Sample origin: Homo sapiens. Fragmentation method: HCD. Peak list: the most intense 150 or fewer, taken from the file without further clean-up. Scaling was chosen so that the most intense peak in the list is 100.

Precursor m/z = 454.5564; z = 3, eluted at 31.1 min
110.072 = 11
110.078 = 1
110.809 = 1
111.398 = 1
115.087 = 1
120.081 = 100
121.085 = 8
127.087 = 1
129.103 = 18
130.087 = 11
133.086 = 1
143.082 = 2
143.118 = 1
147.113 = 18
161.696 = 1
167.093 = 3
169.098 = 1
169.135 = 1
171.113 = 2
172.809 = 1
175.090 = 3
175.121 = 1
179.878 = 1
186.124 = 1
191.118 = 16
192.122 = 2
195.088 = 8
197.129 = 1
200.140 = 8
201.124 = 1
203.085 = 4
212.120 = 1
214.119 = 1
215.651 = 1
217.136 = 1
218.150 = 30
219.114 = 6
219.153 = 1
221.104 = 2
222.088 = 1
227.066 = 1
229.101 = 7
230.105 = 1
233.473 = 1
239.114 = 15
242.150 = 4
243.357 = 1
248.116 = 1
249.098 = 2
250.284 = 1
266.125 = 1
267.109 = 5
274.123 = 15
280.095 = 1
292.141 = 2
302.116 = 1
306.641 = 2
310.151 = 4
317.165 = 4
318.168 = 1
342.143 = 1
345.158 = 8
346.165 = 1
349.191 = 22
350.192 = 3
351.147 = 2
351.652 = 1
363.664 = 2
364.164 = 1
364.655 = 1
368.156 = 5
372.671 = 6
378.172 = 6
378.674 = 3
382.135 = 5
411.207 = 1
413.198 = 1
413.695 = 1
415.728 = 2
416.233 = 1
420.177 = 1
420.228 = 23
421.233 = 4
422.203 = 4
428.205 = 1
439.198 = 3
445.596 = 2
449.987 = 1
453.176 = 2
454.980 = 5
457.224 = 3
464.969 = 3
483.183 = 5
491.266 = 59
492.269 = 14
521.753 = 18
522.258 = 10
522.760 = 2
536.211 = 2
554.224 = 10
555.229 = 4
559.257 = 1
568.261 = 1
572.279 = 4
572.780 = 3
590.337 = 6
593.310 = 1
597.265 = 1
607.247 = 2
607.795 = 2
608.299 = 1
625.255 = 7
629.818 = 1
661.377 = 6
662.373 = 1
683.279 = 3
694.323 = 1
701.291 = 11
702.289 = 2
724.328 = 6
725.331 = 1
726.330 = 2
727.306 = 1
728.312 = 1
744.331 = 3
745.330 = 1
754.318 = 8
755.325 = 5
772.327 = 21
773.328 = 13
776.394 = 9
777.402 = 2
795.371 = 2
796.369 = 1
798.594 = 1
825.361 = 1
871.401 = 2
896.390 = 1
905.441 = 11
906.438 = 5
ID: FATHEDAVAAMAK (99%)
Calculated mass: 1360.6445 Da | Precursor mass error: +2.1 ppm | Matched intensity: 81% | Protein: Heterogeneous nuclear ribonucleoprotein H2 (HNRNPH2, P55795) | Order not shown by the fragments: none
Assigned peaks: imm. H 110.072; int. AA-CO 115.087; imm. F 120.081; imm. F 13C 121.085; y1-H2O 129.103; y1-NH3 130.087; int. AA 143.082; int. AV-CO 143.118; y1 147.113; int. AV 171.113; int. AM-CO 175.090; a2 191.118; a2 13C 192.122; y2-H2O 200.140; y2-NH3 201.124; int. AM 203.085; y2 218.150; b2 219.114; y2 13C 219.153; int. TH-H2O 221.104; int. TH 239.114; int. AVA 242.150; int. HE-H2O 249.098; int. HE 267.109; int. AAM 274.123; int. ATH-H2O 292.141; int. ATH 310.151; b6-H2O(2+) 342.143; int. AAMA 345.158; int. AAMA 13C 346.165; y3 349.191; y3 13C 350.192; b6(2+) 351.147; b6(2+) 13C 351.652; int. THE 368.156; int. HED 382.135; y4 420.228; y4 13C 421.233; int. ATHE 439.198; int. HEDA 453.176; b4 457.224; int. THED 483.183; y5 491.266; y5 13C 492.269; y10(2+) 521.753; y10(2+) 13C 522.258; y10(2+) 13C2 522.760; y11(2+) 572.279; y11(2+) 13C 572.780; y6 590.337; y12(2+) 607.795; y12(2+) 13C 608.299; y7 661.377; b6-H2O 683.279; b6 701.291; b6 13C 702.289; a7 744.331; a7 13C 745.330; b7-H2O 754.318; b7-H2O 13C 755.325; b7 772.327; b7 13C 773.328; y8 776.394; y8 13C 777.402; b8 871.401; y9 905.441; y9 13C 906.438